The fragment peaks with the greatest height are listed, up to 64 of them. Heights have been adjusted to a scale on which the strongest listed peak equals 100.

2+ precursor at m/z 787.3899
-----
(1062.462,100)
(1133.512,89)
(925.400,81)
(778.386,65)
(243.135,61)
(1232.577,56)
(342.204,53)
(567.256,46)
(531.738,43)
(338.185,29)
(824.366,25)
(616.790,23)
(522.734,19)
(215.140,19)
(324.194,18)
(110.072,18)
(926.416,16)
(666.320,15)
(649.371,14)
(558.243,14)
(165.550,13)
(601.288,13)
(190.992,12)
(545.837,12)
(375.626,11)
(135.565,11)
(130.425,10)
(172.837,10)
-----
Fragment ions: 338.185 = y2 +YR, 824.366 = y6, 925.400 = y7 +T, 1062.462 = y8 +H, 531.738 = y8^2+, 1133.512 = y9 +A, 567.256 = y9^2+, 1232.577 = y10 +V, 616.790 = y10^2+, 666.320 = y11^2+ +V, 243.135 = b2 +EL, 342.204 = b3 +V, 649.371 = b6 +VAH, 522.734 = y8-H2O^2+, 558.243 = y9-H2O^2+, 324.194 = b3-H2O, 215.140 = a2, 778.386 = precursor-H2O^2+, 110.072 = imm. H
Top hit: ELVVAHTNENEYR
Match probability: 99%
Mods: none
Monoisotopic mass: 1572.7532 Da
Precursor mass error: +7.6 ppm
Protein: PrkA serine protein kinase C-terminal domain (DEACI_1900, A0A8S0XBH5)
Residues: 288-300
Taxon: Acididesulfobacillus acetoxydans
Measured neutral mass: 1572.765 Da
Specificity: one end was not made by the enzyme
Order taken from the database: E1-L2, N8-E11, Y12-R13

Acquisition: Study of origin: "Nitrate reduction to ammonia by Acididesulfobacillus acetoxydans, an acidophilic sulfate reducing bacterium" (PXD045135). Origin (species): Acididesulfobacillus acetoxydans. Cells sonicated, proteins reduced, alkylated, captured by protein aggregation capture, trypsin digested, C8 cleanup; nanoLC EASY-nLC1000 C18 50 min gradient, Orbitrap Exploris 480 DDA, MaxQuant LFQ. Protease for the digest: trypsin. Peptides were fragmented with HCD and the spectra were recorded on Orbitrap Exploris 480.